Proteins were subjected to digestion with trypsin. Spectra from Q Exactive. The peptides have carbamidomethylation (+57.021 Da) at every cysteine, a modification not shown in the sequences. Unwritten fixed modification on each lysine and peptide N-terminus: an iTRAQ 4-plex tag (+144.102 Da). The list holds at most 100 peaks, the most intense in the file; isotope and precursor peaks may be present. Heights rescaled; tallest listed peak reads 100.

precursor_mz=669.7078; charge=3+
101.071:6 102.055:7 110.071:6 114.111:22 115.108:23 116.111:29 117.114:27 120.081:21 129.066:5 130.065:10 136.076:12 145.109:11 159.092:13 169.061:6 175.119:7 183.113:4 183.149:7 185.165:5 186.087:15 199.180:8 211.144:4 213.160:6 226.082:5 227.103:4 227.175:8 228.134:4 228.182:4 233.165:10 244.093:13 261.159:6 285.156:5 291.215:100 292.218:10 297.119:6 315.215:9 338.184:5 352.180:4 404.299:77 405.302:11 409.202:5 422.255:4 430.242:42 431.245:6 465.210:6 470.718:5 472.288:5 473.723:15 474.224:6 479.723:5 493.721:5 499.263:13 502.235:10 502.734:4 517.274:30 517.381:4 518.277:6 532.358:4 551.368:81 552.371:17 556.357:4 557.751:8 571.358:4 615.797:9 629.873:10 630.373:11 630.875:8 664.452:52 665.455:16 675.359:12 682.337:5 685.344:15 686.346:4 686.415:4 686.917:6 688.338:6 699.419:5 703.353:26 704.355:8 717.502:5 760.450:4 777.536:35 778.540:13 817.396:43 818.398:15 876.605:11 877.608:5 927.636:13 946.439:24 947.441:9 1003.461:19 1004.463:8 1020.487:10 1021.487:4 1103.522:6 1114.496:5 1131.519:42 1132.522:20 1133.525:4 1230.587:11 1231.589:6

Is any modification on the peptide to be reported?
No, nothing to report.

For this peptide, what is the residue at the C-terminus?
Lysine [K].

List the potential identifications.
GLDSWNEGQVLLFLK - 99%

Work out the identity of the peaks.
101.071 (Imm-Q) | 102.055 (Imm-E) | 114.111 (reporter ion) | 115.108 (reporter ion) | 116.111 (reporter ion) | 117.114 (reporter ion) | 120.081 (Imm-F) | 145.109 (intact tag) | 159.092 (Imm-W) | 185.165 (VL-CO internal) | 186.087 (GQ internal) | 199.180 (LL-CO internal) | 213.160 (VL internal) | 226.082 (NE-H2O internal) | 227.175 (LL internal) | 228.134 (QV internal) | 233.165 (LF-CO internal) | 244.093 (NE internal) | 261.159 (LF internal) | 285.156 (GQV internal) | 291.215 (y1) | 292.218 (y1 isotope) | 315.215 (b2) | 404.299 (y2) | 405.302 (y2 isotope) | 430.242 (b3) | 431.245 (b3 isotope) | 499.263 (b4-H2O) | 517.274 (b4) | 518.277 (b4 isotope) | 551.368 (y3) | 552.371 (y3 isotope) | 664.452 (y4) | 665.455 (y4 isotope) | 675.359 (a5) | 685.344 (b5-H2O) | 686.346 (b5-H2O isotope) | 703.353 (b5) | 704.355 (b5 isotope) | 777.536 (y5) | 778.540 (y5 isotope) | 817.396 (b6) | 818.398 (b6 isotope) | 876.605 (y6) | 877.608 (y6 isotope) | 946.439 (b7) | 947.441 (b7 isotope) | 1003.461 (b8) | 1004.463 (b8 isotope) | 1103.522 (a9) | 1114.496 (b9-NH3) | 1131.519 (b9) | 1132.522 (b9 isotope) | 1133.525 (b9 2nd isotope) | 1230.587 (b10) | 1231.589 (b10 isotope)

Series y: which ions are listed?
y1, y2, y3, y4, y5 and y6.

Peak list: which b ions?
b2, b3, b4, b5, b6, b7, b8, b9 and b10.

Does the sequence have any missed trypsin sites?
No missed sites.

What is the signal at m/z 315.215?
It is b2 at m/z 315.215: the first 2 residues (GL), charge 1+.